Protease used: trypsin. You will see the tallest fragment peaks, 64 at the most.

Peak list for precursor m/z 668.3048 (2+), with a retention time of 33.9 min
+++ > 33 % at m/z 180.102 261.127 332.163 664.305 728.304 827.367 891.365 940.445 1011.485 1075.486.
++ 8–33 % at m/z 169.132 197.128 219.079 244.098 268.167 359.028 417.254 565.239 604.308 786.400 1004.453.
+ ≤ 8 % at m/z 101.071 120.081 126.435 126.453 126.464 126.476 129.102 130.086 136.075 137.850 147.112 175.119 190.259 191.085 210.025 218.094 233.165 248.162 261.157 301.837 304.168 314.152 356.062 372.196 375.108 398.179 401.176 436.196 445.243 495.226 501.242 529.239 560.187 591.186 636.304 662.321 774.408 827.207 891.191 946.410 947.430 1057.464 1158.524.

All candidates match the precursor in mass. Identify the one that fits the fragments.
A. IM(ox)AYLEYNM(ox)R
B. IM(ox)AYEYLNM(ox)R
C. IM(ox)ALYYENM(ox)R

Final answer: C, IM(ox)ALYYENM(ox)R. Series b and y, matched ions: 8 for A, 7 for B and 10 for C.

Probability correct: 0.99
Interpreted peaks:
imm Y 136.08
y1+ 175.12
b2-CH4SO+ 197.13
b2+ 261.13
b3-CH4SO+ 268.17
a3+ 304.17
b3-H2O+ 314.15
b3+ 332.16
y3-CH4SO+ 372.20
a4+ 417.25
y3+ 436.20
b4+ 445.24
M(ox)ALY internal 495.23
y4-CH4SO+ 501.24
y8-H2O++ 529.24
y4+ 565.24
prec-CH4SO++ 636.30
y5-CH4SO+ 664.31
y5+ 728.30
y6-CH4SO+ 827.37
y6+ 891.37
y7-CH4SO+ 940.45
y7+ 1004.45
y8-CH4SO+ 1011.49
y8+ 1075.49
y9-CH4SO+ 1158.52